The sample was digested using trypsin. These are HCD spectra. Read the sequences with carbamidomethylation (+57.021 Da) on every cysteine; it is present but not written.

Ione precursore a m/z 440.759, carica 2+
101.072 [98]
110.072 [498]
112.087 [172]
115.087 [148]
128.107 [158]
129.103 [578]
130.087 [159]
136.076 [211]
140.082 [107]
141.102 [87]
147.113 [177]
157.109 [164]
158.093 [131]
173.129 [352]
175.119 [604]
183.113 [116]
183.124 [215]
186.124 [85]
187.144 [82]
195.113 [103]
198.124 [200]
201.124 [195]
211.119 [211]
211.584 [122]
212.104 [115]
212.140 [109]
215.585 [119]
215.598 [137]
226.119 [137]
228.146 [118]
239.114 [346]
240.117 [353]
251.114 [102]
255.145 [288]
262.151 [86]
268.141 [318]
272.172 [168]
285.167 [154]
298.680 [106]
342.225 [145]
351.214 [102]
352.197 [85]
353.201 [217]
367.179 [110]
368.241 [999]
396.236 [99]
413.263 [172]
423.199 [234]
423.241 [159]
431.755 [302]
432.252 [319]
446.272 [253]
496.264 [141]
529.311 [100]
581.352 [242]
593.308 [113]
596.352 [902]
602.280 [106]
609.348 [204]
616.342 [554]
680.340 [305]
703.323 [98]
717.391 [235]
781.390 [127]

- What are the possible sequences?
  QRPNLPR, probability 95%

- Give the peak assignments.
  101.072 a1
112.087 Imm-R-NH3
157.109 y1-H2O
158.093 y1-NH3
175.119 y1
255.145 y2-NH3
268.141 b2-NH3
272.172 y2
285.167 b2
298.680 y5++
431.755 prec-H2O++
432.252 prec-H2O++ M+1
496.264 b4
581.352 a5
596.352 y5
609.348 b5